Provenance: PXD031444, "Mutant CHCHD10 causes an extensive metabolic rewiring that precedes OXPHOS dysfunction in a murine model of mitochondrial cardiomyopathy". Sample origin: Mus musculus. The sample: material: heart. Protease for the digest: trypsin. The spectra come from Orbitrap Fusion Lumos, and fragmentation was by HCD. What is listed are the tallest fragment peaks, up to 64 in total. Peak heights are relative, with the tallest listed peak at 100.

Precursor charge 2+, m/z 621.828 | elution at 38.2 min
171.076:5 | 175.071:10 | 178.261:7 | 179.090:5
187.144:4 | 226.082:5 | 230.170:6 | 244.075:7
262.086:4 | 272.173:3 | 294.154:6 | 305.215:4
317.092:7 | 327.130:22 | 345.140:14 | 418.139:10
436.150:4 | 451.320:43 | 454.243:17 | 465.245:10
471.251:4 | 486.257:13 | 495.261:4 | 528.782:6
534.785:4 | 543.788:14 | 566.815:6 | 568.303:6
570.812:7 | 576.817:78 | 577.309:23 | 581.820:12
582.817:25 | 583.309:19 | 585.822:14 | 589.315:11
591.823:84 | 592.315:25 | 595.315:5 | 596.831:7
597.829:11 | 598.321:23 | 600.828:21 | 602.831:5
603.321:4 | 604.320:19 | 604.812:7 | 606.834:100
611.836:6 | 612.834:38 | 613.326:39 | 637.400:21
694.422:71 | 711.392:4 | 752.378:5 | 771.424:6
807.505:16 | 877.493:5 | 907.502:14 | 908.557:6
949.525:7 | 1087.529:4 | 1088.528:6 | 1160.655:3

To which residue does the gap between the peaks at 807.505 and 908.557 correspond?
Measured gap 101.052 versus residue mass 101.048: a match to threonine (T).

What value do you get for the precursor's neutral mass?
Computed: 1241.641 Da. Method: (m/z − 1.00728) × 2.

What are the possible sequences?
SSC(cam)TIGWK(tmtpro)
Conf.: high, 99%
Alternatives: none close

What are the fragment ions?
694.422 y3
451.320 y1
637.400 y2
807.505 y4
175.071 b2
418.139 b4-H2O
317.092 b3-H2O
908.557 y5
305.215 intact tag
436.150 b4